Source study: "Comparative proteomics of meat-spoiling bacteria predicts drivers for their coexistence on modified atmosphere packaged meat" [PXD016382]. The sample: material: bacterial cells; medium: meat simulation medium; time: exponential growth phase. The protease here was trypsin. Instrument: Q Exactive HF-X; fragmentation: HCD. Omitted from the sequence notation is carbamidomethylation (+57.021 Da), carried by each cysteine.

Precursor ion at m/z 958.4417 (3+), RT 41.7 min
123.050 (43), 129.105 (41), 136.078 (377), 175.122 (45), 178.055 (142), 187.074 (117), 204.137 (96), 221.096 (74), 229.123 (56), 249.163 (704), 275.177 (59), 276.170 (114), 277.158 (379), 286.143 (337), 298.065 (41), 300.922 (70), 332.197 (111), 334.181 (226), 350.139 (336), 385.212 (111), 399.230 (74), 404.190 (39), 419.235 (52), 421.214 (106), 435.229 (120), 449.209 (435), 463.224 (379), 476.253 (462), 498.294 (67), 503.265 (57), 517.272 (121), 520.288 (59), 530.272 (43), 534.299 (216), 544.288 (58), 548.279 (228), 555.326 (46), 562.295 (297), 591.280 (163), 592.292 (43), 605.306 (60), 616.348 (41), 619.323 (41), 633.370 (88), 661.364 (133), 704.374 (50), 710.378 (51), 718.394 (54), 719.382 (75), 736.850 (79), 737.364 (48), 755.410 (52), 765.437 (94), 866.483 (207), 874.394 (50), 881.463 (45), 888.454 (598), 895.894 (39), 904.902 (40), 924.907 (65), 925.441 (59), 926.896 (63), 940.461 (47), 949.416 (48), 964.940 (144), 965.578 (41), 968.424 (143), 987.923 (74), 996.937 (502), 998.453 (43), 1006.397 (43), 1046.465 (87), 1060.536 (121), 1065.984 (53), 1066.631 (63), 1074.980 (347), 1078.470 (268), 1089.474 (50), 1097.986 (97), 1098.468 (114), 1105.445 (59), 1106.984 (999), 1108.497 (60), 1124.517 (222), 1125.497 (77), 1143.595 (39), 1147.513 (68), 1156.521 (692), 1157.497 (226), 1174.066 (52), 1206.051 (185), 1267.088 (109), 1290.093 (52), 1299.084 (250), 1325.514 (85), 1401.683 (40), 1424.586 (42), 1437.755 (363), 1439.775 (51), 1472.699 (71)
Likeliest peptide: IYGEVVGYGSTCDAGHM[Oxidation]TAPSIDGSGAGK, firm, 99%
Precursor error: +13.5 ppm
Explained intensity: 72%
Protein: 3-oxoacyl-[acyl-carrier-protein] synthase 2 (fabF, A0AAW9K1L4)
Position in protein: 251-279
Precursor neutral mass: 2872.303 Da
Stretches of unproven order: I1-Y2, T11-D13, A14-M17, T18-A19, P20-I22, G24-S25, G28-K29
Peak assignments: 129.11 (y1-H2O); 136.08 (imm(Y)); 187.07 (GE internal); 204.14 (y2); 221.10 (YG internal); 229.12 (EV internal); 249.16 (a2); 275.18 (y3); 277.16 (b2); 286.14 (GEV internal); 332.20 (y4); 334.18 (b3); 350.14 (YGE internal); 385.21 (GEVV internal); 419.24 (VVGY internal); 435.23 (a4); 449.21 (YGEV internal); 463.22 (b4); 476.25 (y6); 534.30 (a5); 544.29 (b5-H2O); 562.30 (b5); 591.28 (y7); 633.37 (a6); 661.36 (b6); 736.85 (y16++); 888.45 (y10); 924.91 (y19++); 964.94 (y21-CH4SO++); 968.42 (y20++); 987.92 (y21-H2O++); 996.94 (y21++); 1046.47 (y22-CH4SO++); 1060.54 (y12); 1074.98 (y23-CH4SO++); 1078.47 (y22++); 1098.47 (y23-NH3++); 1106.98 (y23++); 1124.52 (y24-CH4SO++); 1147.51 (y24-H2O++); 1156.52 (y24++); 1206.05 (y25++); 1267.09 (y27-CH4SO++); 1299.08 (y27++); 1472.70 (y16)